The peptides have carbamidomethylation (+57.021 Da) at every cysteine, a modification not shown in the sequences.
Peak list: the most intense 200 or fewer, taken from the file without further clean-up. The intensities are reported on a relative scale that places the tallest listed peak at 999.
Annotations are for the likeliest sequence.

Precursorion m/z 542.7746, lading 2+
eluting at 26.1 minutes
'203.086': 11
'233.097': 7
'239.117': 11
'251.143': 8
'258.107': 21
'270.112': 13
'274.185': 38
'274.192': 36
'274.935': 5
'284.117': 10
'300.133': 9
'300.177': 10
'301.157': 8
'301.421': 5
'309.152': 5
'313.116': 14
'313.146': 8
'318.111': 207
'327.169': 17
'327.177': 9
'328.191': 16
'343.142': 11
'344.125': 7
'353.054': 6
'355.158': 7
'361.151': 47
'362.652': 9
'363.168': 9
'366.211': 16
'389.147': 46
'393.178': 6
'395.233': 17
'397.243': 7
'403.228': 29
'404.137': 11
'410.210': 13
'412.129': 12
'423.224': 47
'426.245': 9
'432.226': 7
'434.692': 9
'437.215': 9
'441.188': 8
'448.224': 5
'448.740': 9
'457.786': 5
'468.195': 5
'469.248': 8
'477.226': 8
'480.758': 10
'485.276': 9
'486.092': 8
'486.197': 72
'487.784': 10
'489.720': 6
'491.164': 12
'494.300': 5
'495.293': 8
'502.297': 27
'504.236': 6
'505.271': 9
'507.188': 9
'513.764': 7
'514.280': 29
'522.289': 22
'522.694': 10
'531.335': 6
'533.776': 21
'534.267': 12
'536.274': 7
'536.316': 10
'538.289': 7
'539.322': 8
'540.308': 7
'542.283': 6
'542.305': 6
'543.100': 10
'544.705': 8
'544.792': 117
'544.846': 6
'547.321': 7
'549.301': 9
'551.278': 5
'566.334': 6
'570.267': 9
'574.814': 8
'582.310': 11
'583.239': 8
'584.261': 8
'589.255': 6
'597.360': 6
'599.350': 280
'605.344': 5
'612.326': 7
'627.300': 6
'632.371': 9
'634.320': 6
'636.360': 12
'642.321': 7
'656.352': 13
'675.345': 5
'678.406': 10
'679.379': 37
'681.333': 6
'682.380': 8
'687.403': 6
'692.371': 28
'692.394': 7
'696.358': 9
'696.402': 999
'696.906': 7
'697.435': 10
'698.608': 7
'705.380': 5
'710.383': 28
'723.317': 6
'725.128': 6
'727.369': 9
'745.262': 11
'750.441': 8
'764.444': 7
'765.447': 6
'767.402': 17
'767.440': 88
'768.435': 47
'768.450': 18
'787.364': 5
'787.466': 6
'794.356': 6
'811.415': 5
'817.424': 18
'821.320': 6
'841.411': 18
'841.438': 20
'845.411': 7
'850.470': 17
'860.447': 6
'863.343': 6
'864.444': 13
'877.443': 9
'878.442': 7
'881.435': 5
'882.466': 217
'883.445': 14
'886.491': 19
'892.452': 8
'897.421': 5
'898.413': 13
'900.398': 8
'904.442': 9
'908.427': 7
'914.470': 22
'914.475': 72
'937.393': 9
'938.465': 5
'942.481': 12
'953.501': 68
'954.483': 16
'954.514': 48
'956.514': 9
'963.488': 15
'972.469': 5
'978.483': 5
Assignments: 203.086 b2; 258.107 internal ADA; 274.185 y2; 300.177 y5^2; 318.111 b3; 355.158 internal ADAP; 361.151 a4; 389.147 b4; 403.228 y3; 423.224 internal PPVE; 468.195 b5-H2O; 485.276 y4-NH3; 486.197 b5; 502.297 y4; 522.289 internal PPVEV; 534.267 precursor-NH3^2; 599.350 y5; 679.379 y6-NH3; 696.402 y6; 767.440 y7; 768.450 y7 isotope; 864.444 y8-H2O; 882.466 y8; 953.501 y9
Candidate sequences:
1) MADAPPVEVR - 99%
Modified residues: none; Chemical formula: C46H77N13O15S; Mass error: -3.3 ppm; Bonds covered: 8 of 9; Source protein: Membrane-bound aldehyde dehydrogenase, large subunit (CCNA_02352, A0A0H3CA84); Position in protein: 670-679; Species: Caulobacter vibrioides; Neutral mass: 1083.535 Da; Residues the ladder does not order: V9-R10

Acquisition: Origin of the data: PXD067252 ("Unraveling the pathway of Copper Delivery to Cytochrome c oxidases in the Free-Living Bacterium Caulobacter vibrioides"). This sample is of Caulobacter vibrioides NA1000 origin. Recorded for this sample: strain: NA1000; material: whole cells. Digested with trypsin. Recorded on timsTOF Pro.